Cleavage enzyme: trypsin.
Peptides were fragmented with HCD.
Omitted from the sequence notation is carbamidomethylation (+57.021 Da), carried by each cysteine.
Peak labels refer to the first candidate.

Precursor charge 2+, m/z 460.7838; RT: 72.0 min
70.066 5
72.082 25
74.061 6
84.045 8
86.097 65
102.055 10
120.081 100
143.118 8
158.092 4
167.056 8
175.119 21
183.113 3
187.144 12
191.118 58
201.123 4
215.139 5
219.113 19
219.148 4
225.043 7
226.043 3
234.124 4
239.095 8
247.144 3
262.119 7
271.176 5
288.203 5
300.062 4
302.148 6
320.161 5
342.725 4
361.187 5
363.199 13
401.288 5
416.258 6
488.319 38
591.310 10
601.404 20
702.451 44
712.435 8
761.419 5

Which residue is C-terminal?
Residue: arginine (R).

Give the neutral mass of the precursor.
Computed: 919.553 Da. Method: (m/z − 1.00728) × 2.

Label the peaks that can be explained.
175.119  y1
288.203  y2
401.288  y3
488.319  y4
601.404  y5
702.451  y6
219.113  b2
320.161  b3
158.092  y1-NH3
271.176  y2-NH3
342.725  y6-H2O^2
416.258  y7-H2O^2
302.148  b3-H2O
191.118  a2
183.113  int LS-H2O
187.144  int TL-CO
201.123  int LS
215.139  int TL
74.061  imm T
86.097  imm L/I
120.081  imm F

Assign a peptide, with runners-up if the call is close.
AFTLSLLR, probability 99%
Another precursor seems to contribute: VFNFLGLEVSTR (3+, m/z 461.26): b2 247.144, b3 361.187, y3 363.199, y5 591.310, y7 761.419